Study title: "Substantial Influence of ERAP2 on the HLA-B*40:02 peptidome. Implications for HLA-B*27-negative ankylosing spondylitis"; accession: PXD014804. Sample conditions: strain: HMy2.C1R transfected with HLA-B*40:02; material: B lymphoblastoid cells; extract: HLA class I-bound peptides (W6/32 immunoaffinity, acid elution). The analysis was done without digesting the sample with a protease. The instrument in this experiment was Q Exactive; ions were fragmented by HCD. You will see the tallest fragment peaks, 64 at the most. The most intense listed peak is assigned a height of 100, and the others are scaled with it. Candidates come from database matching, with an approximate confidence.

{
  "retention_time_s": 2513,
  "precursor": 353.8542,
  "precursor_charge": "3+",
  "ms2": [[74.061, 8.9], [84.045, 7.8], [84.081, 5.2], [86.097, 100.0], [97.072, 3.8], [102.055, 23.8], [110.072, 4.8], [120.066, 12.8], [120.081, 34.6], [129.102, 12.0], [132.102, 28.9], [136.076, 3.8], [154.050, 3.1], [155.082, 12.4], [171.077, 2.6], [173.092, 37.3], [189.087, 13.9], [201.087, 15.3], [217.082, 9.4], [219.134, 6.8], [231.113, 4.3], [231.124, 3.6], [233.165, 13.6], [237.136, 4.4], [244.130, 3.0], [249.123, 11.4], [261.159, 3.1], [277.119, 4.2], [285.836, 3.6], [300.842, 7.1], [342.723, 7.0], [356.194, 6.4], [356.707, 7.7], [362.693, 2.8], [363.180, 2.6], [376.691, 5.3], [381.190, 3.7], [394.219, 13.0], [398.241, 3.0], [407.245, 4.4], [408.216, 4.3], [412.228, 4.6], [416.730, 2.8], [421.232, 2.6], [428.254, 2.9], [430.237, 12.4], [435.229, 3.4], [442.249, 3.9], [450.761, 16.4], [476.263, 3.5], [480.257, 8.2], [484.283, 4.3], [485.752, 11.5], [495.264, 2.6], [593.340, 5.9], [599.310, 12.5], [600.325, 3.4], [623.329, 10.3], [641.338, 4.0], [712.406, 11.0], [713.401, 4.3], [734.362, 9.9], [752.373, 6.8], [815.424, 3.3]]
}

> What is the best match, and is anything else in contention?
* AEFLDKHVT | high

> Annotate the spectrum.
{"120.07": "y1 +T", "219.13": "y2 +V", "356.19": "y3 +H", "484.28": "y4 +K", "599.31": "y5 +D", "712.41": "y6 +L", "356.71": "y6++", "430.24": "y7++ +F", "201.09": "b2 +AE", "102.06": "y1-H2O", "421.23": "y7-H2O++", "485.75": "y8-H2O++", "173.09": "a2", "233.17": "internal FL-CO", "237.14": "internal HV", "244.13": "internal DK", "249.12": "internal EF-CO", "261.16": "internal FL", "277.12": "internal EF", "381.19": "internal DKH", "480.26": "internal DKHV", "74.06": "immonium T", "84.05": "immonium E-H2O", "84.08": "immonium K-NH3", "86.10": "immonium L/I", "110.07": "immonium H", "120.08": "immonium F"}

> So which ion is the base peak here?
Identity of m/z 86.097: immonium L/I - the immonium ion of leucine or isoleucine.

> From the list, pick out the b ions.
b2.